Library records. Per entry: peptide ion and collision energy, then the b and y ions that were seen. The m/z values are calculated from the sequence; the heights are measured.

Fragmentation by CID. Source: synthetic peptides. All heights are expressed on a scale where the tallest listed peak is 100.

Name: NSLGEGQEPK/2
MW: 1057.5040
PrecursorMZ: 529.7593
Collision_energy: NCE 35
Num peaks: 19
202.082 12 b2
244.166 12 y2
315.166 35 b3
344.169 1 y6++
372.188 6 b4
373.208 7 y3
429.222 14 y8++
472.738 9 y9++
501.230 12 b5
501.267 12 y4
558.252 27 b6
558.288 27 y5
686.310 4 b7
687.331 12 y6
744.352 100 y7
815.353 11 b8
857.436 36 y8
912.406 1 b9
944.468 1 y9

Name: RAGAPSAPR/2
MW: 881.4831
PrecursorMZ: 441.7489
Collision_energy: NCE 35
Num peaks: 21
175.119 27 y1
227.132 1 b5++
228.146 1 b2
264.150 3 y5++
272.172 12 y2
285.167 4 b3
299.669 1 y6++
306.167 1 b7++
328.180 7 y7++
343.209 6 y3
356.204 12 b4
363.698 9 y8++
430.241 26 y4
453.257 1 b5
527.294 32 y5
540.289 17 b6
598.331 7 y6
611.326 100 b7
655.352 29 y7
708.379 21 b8
726.389 63 y8

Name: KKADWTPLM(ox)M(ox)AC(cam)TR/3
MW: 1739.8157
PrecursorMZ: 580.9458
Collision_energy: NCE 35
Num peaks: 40
175.119 2 y1
222.134 1 b4++
254.121 1 y4++
257.197 1 b2
276.167 3 y2
315.174 1 b5++
327.639 3 y5++
328.234 2 b3
365.698 3 b6++
401.156 14 y6++
414.224 4 b7++
436.197 11 y3
443.261 11 b4
457.698 3 y7++
470.766 17 b8++
506.225 100 y8++
507.234 32 y4
544.284 23 b9++
556.748 21 y9++
617.802 4 b10++
629.341 9 b5
649.788 11 y10++
653.320 9 b11++
654.270 25 y5
707.302 1 y11++
730.388 36 b6
733.335 8 b12++
742.820 6 y12++
783.859 3 b13++
801.305 21 y6
806.868 8 y13++
827.441 1 b7
914.389 4 y7
940.525 6 b8
1011.442 9 y8
1087.560 1 b9
1112.490 1 y9
1234.596 1 b10
1298.569 1 y10
1305.633 1 b11

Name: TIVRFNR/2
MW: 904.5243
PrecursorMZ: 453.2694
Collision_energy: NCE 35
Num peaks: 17
175.119 55 y1
215.139 45 b2
235.658 1 b4++
289.162 14 y2
296.669 7 y4++
309.192 4 b5++
314.207 14 b3
346.204 31 y5++
366.214 9 b6++
402.746 30 y6++
436.230 100 y3
470.309 21 b4
592.331 17 y4
617.377 20 b5
691.400 20 y5
731.420 87 b6
804.484 1 y6

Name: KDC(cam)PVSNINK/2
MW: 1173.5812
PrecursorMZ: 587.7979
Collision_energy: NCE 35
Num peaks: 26
244.129 23 b2
261.156 20 y2
288.161 1 y5++
300.644 1 b5++
337.695 1 y6++
344.160 1 b6++
374.240 13 y3
386.222 16 y7++
401.182 2 b7++
404.160 17 b3
457.724 5 b8++
466.237 11 y8++
488.283 10 y4
501.213 4 b4
514.745 2 b9++
523.750 6 y9++
575.315 34 y5
600.281 14 b5
674.383 5 y6
687.313 6 b6
771.436 73 y7
801.356 17 b7
914.440 53 b8
931.467 72 y8
1028.483 34 b9
1046.494 100 y9

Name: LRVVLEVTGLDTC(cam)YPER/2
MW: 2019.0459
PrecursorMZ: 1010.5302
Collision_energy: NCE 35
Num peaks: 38
304.162 1 y2
369.261 1 b3
401.214 4 y3
468.329 1 b4
484.300 2 b9++
527.237 1 y8++
555.748 2 y9++
564.278 4 y4
581.413 3 b5
598.356 2 b11++
606.272 1 y10++
710.456 14 b6
724.308 3 y5
776.869 2 y13++
809.524 5 b7
810.427 8 b14++
825.356 100 y6
826.403 16 y14++
910.572 8 b8
923.474 7 b16++
940.383 10 y7
953.988 8 y16++
967.594 16 b9
1053.467 4 y8
1080.678 4 b10
1110.488 12 y9
1195.704 100 b11
1211.536 15 y10
1296.752 3 b12
1310.604 21 y11
1439.647 7 y12
1456.783 4 b13
1552.731 7 y13
1619.846 9 b14
1651.800 3 y14
1716.899 1 b15
1750.868 8 y15
1845.942 14 b16

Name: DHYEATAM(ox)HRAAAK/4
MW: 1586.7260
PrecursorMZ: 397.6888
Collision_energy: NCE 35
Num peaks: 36
145.097 1 y3++
147.113 3 y1
218.150 2 y2
218.466 2 y6+++
253.093 26 b2
258.666 7 y5++
273.103 6 b4++
289.187 1 y3
291.157 11 y8+++
308.622 6 b5++
324.840 35 y9+++
327.196 26 y6++
348.519 16 y10+++
358.143 4 b9+++
359.146 11 b6++
360.224 9 y4
410.177 3 b10+++
416.156 11 b3
433.856 7 b11+++
436.232 86 y8++
445.887 27 y12+++
468.182 7 b8++
481.214 20 b13+++
486.756 100 y9++
516.325 4 y5
522.274 23 y10++
536.711 1 b9++
545.199 32 b4
586.796 1 y11++
616.236 19 b5
653.384 1 y6
717.284 4 b6
721.318 1 b13++
736.857 1 y13++
788.321 1 b7
935.356 1 b8